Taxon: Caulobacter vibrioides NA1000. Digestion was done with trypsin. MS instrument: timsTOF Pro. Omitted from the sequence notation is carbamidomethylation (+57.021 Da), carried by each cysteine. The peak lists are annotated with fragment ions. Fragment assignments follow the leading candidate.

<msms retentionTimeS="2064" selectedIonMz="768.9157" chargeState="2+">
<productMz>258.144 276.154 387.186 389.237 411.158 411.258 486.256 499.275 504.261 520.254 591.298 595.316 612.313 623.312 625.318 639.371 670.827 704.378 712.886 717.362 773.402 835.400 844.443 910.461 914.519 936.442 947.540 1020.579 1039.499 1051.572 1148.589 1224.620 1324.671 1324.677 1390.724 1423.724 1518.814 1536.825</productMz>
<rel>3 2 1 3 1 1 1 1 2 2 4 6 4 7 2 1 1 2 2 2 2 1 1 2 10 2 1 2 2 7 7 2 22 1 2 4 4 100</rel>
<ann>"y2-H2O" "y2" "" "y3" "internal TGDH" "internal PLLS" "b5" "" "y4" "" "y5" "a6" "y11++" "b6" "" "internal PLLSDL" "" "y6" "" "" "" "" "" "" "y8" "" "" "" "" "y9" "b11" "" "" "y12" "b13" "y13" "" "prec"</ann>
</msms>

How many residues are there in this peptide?
It contains 14 residues.

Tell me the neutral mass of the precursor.
It comes to 1535.817 Da, via (m/z − 1.00728) × 2.

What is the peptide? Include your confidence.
{"LVTGDHPLLSDLEK": "99%"}

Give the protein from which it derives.
Putative 8-amino-7-oxononanoate synthase (bioF, B8GVE2), residues 79 to 92.

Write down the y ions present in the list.
y2, y3, y4, y5, y6, y8, y9, y11, y12 and y13.

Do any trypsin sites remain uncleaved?
None present.